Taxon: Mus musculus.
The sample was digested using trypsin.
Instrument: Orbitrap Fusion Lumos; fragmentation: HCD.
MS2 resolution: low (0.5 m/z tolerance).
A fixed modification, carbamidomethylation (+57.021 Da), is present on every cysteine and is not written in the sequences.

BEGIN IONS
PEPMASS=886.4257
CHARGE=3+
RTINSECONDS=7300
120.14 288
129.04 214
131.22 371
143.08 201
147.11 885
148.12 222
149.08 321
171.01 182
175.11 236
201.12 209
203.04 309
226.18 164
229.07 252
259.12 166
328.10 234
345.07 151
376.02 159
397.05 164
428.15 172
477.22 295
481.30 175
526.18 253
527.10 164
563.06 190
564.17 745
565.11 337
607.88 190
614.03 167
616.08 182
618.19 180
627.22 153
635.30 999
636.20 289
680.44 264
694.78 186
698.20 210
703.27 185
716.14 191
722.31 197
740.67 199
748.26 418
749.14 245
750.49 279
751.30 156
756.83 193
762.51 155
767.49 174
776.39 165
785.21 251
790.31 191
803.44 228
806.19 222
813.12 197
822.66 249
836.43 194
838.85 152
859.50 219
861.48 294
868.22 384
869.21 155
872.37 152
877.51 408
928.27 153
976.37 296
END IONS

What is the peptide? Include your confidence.
AAQSSVTASPQTEEFFDLIASSQSR
Conf.: high
Next best: none found

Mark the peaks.
120.14 -> imm. F, 143.08 -> b2, 175.11 -> y1, 428.15 -> b5-NH3, 477.22 -> y4, 564.17 -> y5, 565.11 -> y5 13C, 635.30 -> y6, 636.20 -> y6 13C, 694.78 -> b14++, 748.26 -> y7, 749.14 -> y7 13C, 803.44 -> b9, 861.48 -> y8, 928.27 -> y16++, 976.37 -> y9